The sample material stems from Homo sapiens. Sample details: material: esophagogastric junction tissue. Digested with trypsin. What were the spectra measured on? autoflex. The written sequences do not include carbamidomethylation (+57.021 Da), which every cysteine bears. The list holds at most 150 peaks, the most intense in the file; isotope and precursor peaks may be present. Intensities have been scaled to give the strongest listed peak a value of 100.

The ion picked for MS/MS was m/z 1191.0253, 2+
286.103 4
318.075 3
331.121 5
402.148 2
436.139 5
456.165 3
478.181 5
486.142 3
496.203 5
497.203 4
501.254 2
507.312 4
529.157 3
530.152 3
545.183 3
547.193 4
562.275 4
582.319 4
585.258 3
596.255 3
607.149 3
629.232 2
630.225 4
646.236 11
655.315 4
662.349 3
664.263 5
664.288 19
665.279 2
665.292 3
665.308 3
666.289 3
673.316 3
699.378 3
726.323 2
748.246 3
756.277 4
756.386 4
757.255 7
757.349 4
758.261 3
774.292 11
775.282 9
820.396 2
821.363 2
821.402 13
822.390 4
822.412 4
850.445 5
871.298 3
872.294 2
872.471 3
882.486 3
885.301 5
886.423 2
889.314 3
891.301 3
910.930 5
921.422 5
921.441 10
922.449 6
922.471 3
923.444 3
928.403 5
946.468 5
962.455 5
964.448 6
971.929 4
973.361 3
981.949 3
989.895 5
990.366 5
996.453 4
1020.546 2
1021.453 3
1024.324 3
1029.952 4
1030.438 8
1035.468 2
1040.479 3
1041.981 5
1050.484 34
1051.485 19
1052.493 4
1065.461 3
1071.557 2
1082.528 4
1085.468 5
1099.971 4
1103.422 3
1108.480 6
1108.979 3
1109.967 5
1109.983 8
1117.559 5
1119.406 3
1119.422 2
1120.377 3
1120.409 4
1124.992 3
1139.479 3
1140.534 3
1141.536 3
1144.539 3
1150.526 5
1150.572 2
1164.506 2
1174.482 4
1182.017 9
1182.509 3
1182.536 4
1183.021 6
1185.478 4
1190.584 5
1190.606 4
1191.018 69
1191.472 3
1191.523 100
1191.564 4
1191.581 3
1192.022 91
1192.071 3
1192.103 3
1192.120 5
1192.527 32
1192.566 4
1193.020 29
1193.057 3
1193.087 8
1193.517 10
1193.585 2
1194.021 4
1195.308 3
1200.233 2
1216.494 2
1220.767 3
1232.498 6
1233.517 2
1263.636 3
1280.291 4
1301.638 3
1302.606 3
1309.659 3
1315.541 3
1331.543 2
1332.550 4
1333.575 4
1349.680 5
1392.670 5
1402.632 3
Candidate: DGEDQTQDTELVETRPAGDGTF
Conf.: 99%
Modified residues: none
Formula: C97H149N27O43
Theoretical neutral mass: 2380.0303 Da
Precursor mass error: +2.4 ppm
Backbone bonds with an ion: 15 of 21
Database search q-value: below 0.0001
Neutral mass: 2380.036 Da
Fragment ions: 496.203 is y5+, 497.203 is y5+ 13C, 545.183 is b5+, 646.236 is b6+, 664.288 is y7+, 665.292 is y7+ 13C, 756.277 is b7-H2O+, 757.255 is b7-NH3+, 758.261 is b7-NH3+ 13C, 774.292 is b7+, 820.396 is y8+, 871.298 is b8-H2O+, 872.294 is b8-H2O+ 13C, 889.314 is b8+, 921.441 is y9+, 922.449 is y9+ 13C, 971.929 is b18++, 990.366 is b9+, 1040.479 is y19++, 1050.484 is y10+, 1051.485 is y10+ 13C, 1052.493 is y10+ 13C2, 1099.971 is b21-NH3++, 1108.480 is b21++, 1108.979 is b21++ 13C, 1119.406 is b10+, 1120.409 is b10+ 13C, 1124.992 is y21-NH3++, 1182.017 is parent-H2O++, 1191.018 is parent++, 1191.523 is parent++ 13C, 1192.022 is parent++ 13C2, 1232.498 is b11+, 1331.543 is b12+